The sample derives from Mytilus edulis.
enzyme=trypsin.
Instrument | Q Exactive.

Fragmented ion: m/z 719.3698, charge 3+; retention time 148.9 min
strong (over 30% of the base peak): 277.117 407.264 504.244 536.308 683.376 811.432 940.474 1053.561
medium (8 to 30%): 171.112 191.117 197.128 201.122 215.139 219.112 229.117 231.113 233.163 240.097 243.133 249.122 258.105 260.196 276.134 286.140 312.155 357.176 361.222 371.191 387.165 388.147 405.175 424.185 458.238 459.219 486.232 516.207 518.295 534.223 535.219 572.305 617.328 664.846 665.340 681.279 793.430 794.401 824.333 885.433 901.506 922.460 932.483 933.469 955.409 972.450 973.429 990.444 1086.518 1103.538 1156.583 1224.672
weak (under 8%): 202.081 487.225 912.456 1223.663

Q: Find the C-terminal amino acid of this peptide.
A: Residue: lysine (K).

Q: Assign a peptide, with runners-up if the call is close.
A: {"FAGLDINSDGLIEQFEFIK": "firm"}

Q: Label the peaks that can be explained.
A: 940.47 [y7+], 1053.56 [y8+], 683.38 [y5+], 277.12 [int. FE], 811.43 [y6+], 407.26 [y3+], 504.24 [b5+], 536.31 [y4+], 276.13 [b3+], 424.19 [int. FEF], 990.44 [b10+], 794.40 [y6-NH3+], 387.17 [int. EQF-H2O], 191.12 [a2+], 922.46 [y7-H2O+], 260.20 [y2+], 219.11 [b2+], 286.14 [int. GLD], 240.10 [int. EQ-H2O], 405.18 [int. EQF], 357.18 [int. AGLD], 201.12 [int. LD-CO], 1103.54 [b11+], 973.43 [b10-NH3+], 486.23 [b5-H2O+], 258.11 [int. EQ], 249.12 [int. FE-CO], 215.14 [int. IE-CO], 243.13 [int. IE], 229.12 [int. LD], 617.33 [b6+], 371.19 [int. IEQ], 518.30 [y4-H2O+], 1224.67 [y10+ 13C], 171.11 [int. GL], 202.08 [int. NS], 1223.66 [y10+]

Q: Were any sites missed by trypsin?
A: None were missed.

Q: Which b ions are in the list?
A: b2, b3, b5, b6, b10 and b11.